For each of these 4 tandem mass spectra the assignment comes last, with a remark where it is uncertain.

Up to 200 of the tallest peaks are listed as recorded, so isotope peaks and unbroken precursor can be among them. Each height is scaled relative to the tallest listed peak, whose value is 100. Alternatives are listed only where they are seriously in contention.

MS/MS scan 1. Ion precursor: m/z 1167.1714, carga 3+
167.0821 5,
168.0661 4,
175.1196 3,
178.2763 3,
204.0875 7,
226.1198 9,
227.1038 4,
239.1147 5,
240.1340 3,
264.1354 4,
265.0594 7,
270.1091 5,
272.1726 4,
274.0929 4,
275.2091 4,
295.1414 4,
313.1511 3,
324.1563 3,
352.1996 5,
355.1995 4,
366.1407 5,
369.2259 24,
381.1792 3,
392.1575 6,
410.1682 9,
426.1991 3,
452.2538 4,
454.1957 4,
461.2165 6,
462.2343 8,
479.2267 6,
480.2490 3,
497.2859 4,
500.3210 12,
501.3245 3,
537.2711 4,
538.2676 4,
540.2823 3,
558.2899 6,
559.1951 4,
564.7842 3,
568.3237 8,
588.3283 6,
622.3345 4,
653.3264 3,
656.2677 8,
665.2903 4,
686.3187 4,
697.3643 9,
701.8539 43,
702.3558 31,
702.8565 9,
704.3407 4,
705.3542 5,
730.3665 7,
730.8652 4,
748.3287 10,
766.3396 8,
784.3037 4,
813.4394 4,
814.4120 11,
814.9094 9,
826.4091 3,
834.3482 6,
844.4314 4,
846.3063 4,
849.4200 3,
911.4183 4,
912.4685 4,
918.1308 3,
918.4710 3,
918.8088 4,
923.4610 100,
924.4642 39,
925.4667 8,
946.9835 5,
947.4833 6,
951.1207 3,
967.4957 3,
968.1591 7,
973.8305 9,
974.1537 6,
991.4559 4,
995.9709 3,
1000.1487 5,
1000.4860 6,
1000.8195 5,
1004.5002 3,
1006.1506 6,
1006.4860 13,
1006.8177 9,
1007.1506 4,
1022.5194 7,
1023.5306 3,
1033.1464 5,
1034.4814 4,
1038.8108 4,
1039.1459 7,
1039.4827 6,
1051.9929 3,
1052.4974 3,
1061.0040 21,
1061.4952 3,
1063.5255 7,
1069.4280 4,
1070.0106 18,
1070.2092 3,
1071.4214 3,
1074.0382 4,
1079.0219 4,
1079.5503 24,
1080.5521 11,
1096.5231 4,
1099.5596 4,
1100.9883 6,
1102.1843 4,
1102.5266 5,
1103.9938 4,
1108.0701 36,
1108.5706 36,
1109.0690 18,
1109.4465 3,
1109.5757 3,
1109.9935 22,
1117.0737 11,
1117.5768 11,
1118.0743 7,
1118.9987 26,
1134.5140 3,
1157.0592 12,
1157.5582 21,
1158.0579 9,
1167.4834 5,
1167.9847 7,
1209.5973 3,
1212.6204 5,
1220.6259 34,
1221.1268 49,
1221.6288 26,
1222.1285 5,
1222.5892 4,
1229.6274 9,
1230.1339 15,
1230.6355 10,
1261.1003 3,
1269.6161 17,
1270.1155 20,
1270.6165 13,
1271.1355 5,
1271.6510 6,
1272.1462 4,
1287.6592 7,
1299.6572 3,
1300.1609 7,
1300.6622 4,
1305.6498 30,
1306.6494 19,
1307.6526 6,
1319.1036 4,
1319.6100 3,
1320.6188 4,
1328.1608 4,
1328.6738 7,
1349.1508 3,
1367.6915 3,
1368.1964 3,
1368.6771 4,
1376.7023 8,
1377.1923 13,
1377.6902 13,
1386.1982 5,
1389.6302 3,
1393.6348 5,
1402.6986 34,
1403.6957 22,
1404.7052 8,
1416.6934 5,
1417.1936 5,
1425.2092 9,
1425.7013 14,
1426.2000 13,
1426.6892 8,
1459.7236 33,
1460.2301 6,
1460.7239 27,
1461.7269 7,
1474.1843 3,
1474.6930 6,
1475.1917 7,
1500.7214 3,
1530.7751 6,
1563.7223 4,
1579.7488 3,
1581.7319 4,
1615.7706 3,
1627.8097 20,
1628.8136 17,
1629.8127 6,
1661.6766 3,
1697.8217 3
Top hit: GTEPS[+79.9663]PGGTPQPS[+79.9663]RPVS[+79.9663]PAGPPEGVPEEAQPPR (prob. 60%) or GTEPSPGGT[+79.9663]PQPS[+79.9663]RPVS[+79.9663]PAGPPEGVPEEAQPPR (prob. 15%) or GT[+79.9663]EPSPGGTPQPS[+79.9663]RPVS[+79.9663]PAGPPEGVPEEAQPPR (prob. 10%) or GTEPS[+79.9663]PGGT[+79.9663]PQPSRPVS[+79.9663]PAGPPEGVPEEAQPPR (prob. 5%)
Same sequence; the site is what is uncertain.
Peak assignments, taking the likeliest candidate:
y1 175.1196
y2 272.1726
y3 369.2259
y4 497.2859
y5 568.3237
y6 697.3643
y7 826.4091
y8 923.4610
y8(2+) 462.2343
y9 1022.5194
y10 1079.5503
y10(2+) 540.2823
y12 1305.6498
y12(2+) 653.3264
y13 1402.6986
y13(2+) 701.8539
y14 1459.7236
y14(2+) 730.3665
y15 1530.7751
y16 1627.8097
y16(2+) 814.4120
y19(2+) 995.9709
y3-NH3 352.1996
y19-H3PO4(2+) 946.9835
y22-H3PO4(2+) 1157.0592
y24-H3PO4(2+) 1269.6161
b3-H2O 270.1091
b5-H3PO4 454.1957
b8-H3PO4 665.2903
b9-H3PO4 766.3396
b9-H2O 846.3063
b11-H3PO4 991.4559
b11-H2O 1071.4214
precursor-H3PO4(3+) 1134.5140
int. PQ 226.1198
int. EP 227.1038
int. PS[+79.9663] 265.0594
int. PGGT 313.1511
int. PPE 324.1563
int. GPPE 381.1792
int. EAQP 426.1991
int. PPEGV 480.2490
int. PGGTPQ 538.2676
y13(2+) 13C 702.3558
y13(2+) 13C2 702.8565
y14(2+) 13C 730.8652
y16(2+) 13C 814.9094
y8 13C 924.4642
y8 13C2 925.4667
y19-H3PO4(2+) 13C 947.4833
y9 13C 1023.5306
y10 13C 1080.5521
y22-H3PO4(2+) 13C 1157.5582
y22-H3PO4(2+) 13C2 1158.0579
y24-H3PO4(2+) 13C 1270.1155
y24-H3PO4(2+) 13C2 1270.6165
y24-H3PO4(2+) 13C3 1271.1355
y12 13C 1306.6494
y12 13C2 1307.6526
y13 13C 1403.6957
y13 13C2 1404.7052
y14 13C 1460.7239
y14 13C2 1461.7269
y16 13C 1628.8136
y16 13C2 1629.8127

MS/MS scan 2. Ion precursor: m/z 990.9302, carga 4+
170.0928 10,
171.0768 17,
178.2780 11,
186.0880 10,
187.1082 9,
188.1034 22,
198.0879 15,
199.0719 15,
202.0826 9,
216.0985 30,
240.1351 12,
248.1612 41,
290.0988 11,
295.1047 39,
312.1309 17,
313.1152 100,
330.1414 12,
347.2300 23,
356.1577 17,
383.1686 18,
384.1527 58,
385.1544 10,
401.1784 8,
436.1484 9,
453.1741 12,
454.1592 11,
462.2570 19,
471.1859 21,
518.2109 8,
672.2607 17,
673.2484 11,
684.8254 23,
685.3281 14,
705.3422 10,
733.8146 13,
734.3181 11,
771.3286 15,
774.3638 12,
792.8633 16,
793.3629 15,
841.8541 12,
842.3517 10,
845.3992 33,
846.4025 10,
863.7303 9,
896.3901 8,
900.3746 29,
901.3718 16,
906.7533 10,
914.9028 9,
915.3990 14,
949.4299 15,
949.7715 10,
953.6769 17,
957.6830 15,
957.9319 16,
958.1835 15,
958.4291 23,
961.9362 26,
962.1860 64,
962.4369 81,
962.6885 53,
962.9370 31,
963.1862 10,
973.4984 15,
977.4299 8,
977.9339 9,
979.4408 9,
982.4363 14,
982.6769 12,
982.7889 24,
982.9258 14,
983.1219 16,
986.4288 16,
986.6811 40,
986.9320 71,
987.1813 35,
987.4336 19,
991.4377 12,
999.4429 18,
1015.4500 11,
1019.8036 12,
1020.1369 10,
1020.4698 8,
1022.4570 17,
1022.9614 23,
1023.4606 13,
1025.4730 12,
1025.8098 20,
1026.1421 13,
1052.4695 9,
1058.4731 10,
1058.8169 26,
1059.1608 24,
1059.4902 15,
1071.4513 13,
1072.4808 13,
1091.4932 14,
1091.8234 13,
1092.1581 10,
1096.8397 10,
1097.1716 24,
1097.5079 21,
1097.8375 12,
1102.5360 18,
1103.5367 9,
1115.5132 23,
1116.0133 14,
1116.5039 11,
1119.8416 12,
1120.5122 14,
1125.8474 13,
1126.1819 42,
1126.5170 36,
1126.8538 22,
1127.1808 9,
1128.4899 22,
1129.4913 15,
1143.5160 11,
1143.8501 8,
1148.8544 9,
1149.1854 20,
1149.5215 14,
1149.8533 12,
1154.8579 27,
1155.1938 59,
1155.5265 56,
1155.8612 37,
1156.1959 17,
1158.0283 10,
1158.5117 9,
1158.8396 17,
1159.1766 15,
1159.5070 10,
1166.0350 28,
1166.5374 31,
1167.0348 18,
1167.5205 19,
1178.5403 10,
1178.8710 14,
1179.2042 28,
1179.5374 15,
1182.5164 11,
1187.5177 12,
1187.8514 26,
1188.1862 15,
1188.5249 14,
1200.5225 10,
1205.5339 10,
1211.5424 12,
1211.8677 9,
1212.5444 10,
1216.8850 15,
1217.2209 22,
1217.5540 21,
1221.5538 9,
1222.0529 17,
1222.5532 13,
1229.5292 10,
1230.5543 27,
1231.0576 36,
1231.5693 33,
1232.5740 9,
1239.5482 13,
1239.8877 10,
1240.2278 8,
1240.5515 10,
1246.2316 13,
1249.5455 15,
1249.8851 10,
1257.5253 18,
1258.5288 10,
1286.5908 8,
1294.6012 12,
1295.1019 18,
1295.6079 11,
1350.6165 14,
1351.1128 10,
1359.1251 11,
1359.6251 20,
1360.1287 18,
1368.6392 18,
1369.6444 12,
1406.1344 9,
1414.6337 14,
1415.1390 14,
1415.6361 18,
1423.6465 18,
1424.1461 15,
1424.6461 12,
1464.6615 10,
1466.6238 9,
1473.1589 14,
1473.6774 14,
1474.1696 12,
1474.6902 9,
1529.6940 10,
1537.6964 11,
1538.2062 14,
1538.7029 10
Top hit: QSNASSDVEVEEKETSVSKEDTDHEEKAS[+79.9663]NEDVTK (prob. 99%)
Calculated monoisotopic mass: 3959.6917 Da; Bonds covered: 11 of 34
Peak assignments:
y2 248.1612
y3 347.2300
y4 462.2570
y6 705.3422
y10 1200.5225
y12 1466.6238
y12(2+) 733.8146
y14(2+) 841.8541
y30(3+) 1158.5117
y31(3+) 1187.5177
b2 216.0985
b3 330.1414
b4 401.1784
y7-H3PO4 774.3638
y8-H3PO4 845.3992
y9-H3PO4 973.4984
y10-H3PO4 1102.5360
y10-H2O 1182.5164
y12-H3PO4 1368.6392
y12-H3PO4(2+) 684.8254
y14-H3PO4(2+) 792.8633
y16-H3PO4(2+) 914.9028
y18-H3PO4(2+) 1022.4570
y20-H3PO4(2+) 1115.5132
y21-H3PO4(2+) 1166.0350
y22-H3PO4(2+) 1230.5543
y23-H3PO4(2+) 1294.6012
y24-H3PO4(2+) 1359.1251
y25-H3PO4(2+) 1423.6465
y27-H3PO4(2+) 1537.6964
b2-H2O 198.0879
b2-NH3 199.0719
b3-H2O 312.1309
b3-NH3 313.1152
b4-H2O 383.1686
b4-NH3 384.1527
b5-NH3 471.1859
b7-H2O 672.2607
b7-NH3 673.2484
b8-H2O 771.3286
b9-H2O 900.3746
b10-H2O 999.4429
b11-H2O 1128.4899
b12-H2O 1257.5253
b23-NH3(2+) 1239.5482
a2 188.1034
precursor-H2O(4+) 986.4288
precursor-NH3(4+) 986.6811
int. NA 186.0880
int. SV 187.1082
int. SN 202.0826
int. SSD 290.0988
b4-NH3 13C 385.1544
y12-H3PO4(2+) 13C 685.3281
y12(2+) 13C 734.3181
y14-H3PO4(2+) 13C 793.3629
y14(2+) 13C 842.3517
y8-H3PO4 13C 846.4025
b9-H2O 13C 901.3718
y16-H3PO4(2+) 13C 915.3990
precursor-NH3(4+) 13C 986.9320
precursor-NH3(4+) 13C2 987.1813
precursor-NH3(4+) 13C3 987.4336
y18-H3PO4(2+) 13C 1022.9614
y18-H3PO4(2+) 13C2 1023.4606
y10-H3PO4 13C 1103.5367
y20-H3PO4(2+) 13C 1116.0133
y20-H3PO4(2+) 13C2 1116.5039
b11-H2O 13C 1129.4913
y30(3+) 13C 1158.8396
y30(3+) 13C2 1159.1766
y30(3+) 13C3 1159.5070
y21-H3PO4(2+) 13C 1166.5374
y21-H3PO4(2+) 13C2 1167.0348
y21-H3PO4(2+) 13C3 1167.5205
y31(3+) 13C 1187.8514
y31(3+) 13C2 1188.1862
y31(3+) 13C3 1188.5249
y22-H3PO4(2+) 13C 1231.0576
y22-H3PO4(2+) 13C2 1231.5693
b12-H2O 13C 1258.5288
y23-H3PO4(2+) 13C 1295.1019
y23-H3PO4(2+) 13C2 1295.6079
y24-H3PO4(2+) 13C 1359.6251
y24-H3PO4(2+) 13C2 1360.1287
y12-H3PO4 13C 1369.6444
y25-H3PO4(2+) 13C 1424.1461
y25-H3PO4(2+) 13C2 1424.6461
y27-H3PO4(2+) 13C 1538.2062
y27-H3PO4(2+) 13C2 1538.7029

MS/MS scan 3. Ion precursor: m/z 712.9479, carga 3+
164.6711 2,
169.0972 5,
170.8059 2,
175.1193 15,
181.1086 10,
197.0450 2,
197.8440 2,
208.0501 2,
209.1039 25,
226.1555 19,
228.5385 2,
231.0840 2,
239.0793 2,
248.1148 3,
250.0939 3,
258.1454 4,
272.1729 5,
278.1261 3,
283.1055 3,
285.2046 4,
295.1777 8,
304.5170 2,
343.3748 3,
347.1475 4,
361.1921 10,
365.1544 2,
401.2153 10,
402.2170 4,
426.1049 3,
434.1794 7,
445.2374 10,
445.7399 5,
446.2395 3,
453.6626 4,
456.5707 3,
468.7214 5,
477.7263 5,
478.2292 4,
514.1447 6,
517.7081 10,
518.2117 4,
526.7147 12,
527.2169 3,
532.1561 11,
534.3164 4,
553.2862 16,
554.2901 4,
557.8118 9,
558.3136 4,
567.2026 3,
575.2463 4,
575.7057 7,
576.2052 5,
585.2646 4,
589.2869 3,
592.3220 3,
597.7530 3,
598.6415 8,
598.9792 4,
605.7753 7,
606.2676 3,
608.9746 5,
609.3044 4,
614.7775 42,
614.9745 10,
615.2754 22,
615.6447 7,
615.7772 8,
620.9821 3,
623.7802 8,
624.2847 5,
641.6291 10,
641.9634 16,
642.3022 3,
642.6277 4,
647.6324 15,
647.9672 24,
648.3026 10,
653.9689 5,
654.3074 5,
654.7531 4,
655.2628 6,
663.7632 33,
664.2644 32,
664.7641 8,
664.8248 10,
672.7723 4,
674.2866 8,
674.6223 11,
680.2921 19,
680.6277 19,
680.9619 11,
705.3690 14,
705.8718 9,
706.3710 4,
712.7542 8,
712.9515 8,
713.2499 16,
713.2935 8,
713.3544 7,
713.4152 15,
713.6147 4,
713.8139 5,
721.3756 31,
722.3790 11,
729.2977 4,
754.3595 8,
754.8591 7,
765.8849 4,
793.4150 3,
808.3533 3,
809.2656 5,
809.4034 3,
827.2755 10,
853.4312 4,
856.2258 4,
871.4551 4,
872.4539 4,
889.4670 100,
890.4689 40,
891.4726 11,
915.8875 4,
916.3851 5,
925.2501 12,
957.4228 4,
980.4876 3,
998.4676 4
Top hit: HAS[+79.9663]SS[+79.9663]PES[+79.9663]PKPAPAPGSHR (prob. 60%) or HASS[+79.9663]S[+79.9663]PES[+79.9663]PKPAPAPGSHR (prob. 35%)
Same sequence; the site is what is uncertain.
Peak assignments, taking the likeliest candidate:
y1 175.1193
y5 553.2862
y7 721.3756
y7(2+) 361.1921
y9 889.4670
y9(2+) 445.2374
y11(2+) 557.8118
y14(2+) 754.3595
b2 209.1039
b7 856.2258
y9-H2O 871.4551
y12-H3PO4(2+) 592.3220
y14-H3PO4(2+) 705.3690
y17-H3PO4(2+) 915.8875
b3-H3PO4 278.1261
b4-H3PO4 365.1544
b5-H3PO4 532.1561
b8-H3PO4 925.2501
b10-H3PO4(2+) 575.7057
a2 181.1086
precursor-H3PO4(3+) 680.2921
precursor(3+) 712.9515
int. PA 169.0972
int. PK 226.1555
y9(2+) 13C 445.7399
y9(2+) 13C2 446.2395
y5 13C 554.2901
y11(2+) 13C 558.3136
b10-H3PO4(2+) 13C 576.2052
precursor-H3PO4(3+) 13C 680.6277
precursor-H3PO4(3+) 13C2 680.9619
y14-H3PO4(2+) 13C 705.8718
y14-H3PO4(2+) 13C2 706.3710
precursor(3+) 13C 713.2935
y7 13C 722.3790
y14(2+) 13C 754.8591
y9-H2O 13C 872.4539
y9 13C 890.4689
y9 13C2 891.4726
y17-H3PO4(2+) 13C 916.3851

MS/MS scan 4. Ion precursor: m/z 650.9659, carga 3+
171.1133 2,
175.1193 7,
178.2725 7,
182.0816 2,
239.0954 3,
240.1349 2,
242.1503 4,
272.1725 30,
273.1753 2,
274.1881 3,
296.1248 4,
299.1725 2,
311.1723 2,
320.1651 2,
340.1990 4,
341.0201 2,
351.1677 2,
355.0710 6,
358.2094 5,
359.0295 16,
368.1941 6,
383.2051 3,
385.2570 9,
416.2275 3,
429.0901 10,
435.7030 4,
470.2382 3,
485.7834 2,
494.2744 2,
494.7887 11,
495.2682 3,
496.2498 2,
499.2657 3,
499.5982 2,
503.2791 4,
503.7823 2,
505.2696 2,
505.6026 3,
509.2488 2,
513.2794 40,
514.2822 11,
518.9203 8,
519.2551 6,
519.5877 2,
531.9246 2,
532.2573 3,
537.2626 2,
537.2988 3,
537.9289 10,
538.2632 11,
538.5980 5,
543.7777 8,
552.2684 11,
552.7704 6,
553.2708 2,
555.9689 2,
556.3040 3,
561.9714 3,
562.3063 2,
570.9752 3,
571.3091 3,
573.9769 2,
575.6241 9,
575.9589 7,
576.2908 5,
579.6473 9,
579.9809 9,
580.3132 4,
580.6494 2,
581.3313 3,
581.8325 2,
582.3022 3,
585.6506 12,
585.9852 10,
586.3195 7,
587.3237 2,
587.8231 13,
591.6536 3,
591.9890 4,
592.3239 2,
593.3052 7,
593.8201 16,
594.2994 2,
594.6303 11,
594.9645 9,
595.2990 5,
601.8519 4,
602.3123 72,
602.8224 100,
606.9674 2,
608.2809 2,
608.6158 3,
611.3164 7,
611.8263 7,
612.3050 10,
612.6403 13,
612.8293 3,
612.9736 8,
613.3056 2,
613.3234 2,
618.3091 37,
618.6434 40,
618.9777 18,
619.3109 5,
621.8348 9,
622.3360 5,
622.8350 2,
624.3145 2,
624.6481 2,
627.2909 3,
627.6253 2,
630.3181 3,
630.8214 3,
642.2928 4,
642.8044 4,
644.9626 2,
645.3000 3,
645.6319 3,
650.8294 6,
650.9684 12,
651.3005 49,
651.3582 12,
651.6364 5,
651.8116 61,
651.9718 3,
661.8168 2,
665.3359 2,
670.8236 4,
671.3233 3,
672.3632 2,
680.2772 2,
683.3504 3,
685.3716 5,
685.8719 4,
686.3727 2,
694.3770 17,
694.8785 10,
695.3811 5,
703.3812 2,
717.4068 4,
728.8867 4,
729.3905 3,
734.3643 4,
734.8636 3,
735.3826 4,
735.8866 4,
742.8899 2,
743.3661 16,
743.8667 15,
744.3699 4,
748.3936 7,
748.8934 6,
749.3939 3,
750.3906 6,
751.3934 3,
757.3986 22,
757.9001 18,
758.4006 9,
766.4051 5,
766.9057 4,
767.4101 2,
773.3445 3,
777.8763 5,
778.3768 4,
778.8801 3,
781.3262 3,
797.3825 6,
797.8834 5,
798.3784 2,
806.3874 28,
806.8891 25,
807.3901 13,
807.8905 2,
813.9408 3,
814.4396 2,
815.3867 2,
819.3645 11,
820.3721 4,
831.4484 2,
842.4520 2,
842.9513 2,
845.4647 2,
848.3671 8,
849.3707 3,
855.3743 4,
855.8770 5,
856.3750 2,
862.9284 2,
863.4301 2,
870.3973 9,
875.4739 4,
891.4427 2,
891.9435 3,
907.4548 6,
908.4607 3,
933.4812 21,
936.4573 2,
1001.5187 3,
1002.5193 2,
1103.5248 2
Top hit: AGLGS[+79.9663]PERPPKTS[+79.9663]PGSPR (prob. 90%) or AGLGS[+79.9663]PERPPKT[+79.9663]SPGSPR (prob. 10%)
Same sequence; the site is what is uncertain.
Calculated monoisotopic mass: 1949.8762 Da; Bonds covered: 13 of 17
Peak assignments, taking the likeliest candidate:
y1 175.1193
y2 272.1725
y4 416.2275
y5 513.2794
y6 680.2772
y7 781.3262
y10 1103.5248
y10(2+) 552.2684
y11(2+) 630.3181
y13(2+) 743.3661
y15(2+) 855.3743
y16(3+) 608.2809
y17(3+) 627.2909
b3 242.1503
b4 299.1725
b8 848.3671
y5-H2O 495.2682
y5-NH3 496.2498
y6-H3PO4 582.3022
y7-H3PO4 683.3504
y10-H3PO4(2+) 503.2791
y11-H3PO4(2+) 581.3313
y13-H3PO4(2+) 694.3770
y13-H2O(2+) 734.3643
y14-H3PO4(2+) 777.8763
y15-H3PO4(2+) 806.3874
y16-H3PO4(2+) 862.9284
b5-H3PO4 368.1941
b8-H3PO4 750.3906
b13-H3PO4(2+) 670.8236
a8 820.3721
precursor-H3PO4(3+) 618.3091
precursor-H2O(3+) 644.9626
precursor(3+) 650.9684
int. PER 383.2051
y2 13C 273.1753
y10-H3PO4(2+) 13C 503.7823
y5 13C 514.2822
y10(2+) 13C 552.7704
y10(2+) 13C2 553.2708
y11-H3PO4(2+) 13C 581.8325
y16(3+) 13C 608.6158
precursor-H3PO4(3+) 13C 618.6434
precursor-H3PO4(3+) 13C2 618.9777
precursor-H3PO4(3+) 13C3 619.3109
y17(3+) 13C 627.6253
y11(2+) 13C 630.8214
precursor-H2O(3+) 13C 645.3000
precursor-H2O(3+) 13C2 645.6319
b13-H3PO4(2+) 13C 671.3233
y13-H3PO4(2+) 13C 694.8785
y13-H3PO4(2+) 13C2 695.3811
y13-H2O(2+) 13C 734.8636
y13(2+) 13C 743.8667
y13(2+) 13C2 744.3699
b8-H3PO4 13C 751.3934
y14-H3PO4(2+) 13C 778.3768
y14-H3PO4(2+) 13C2 778.8801
y15-H3PO4(2+) 13C 806.8891
y15-H3PO4(2+) 13C2 807.3901
y15-H3PO4(2+) 13C3 807.8905
b8 13C 849.3707
y15(2+) 13C 855.8770
y15(2+) 13C2 856.3750
y16-H3PO4(2+) 13C 863.4301

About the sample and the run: Species in the dataset: Saccharomyces cerevisiae and Homo sapiens. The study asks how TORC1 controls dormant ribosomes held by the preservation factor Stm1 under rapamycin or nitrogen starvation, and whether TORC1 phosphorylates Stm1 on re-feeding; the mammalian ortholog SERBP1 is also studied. The instrument in this experiment was Orbitrap Fusion Lumos.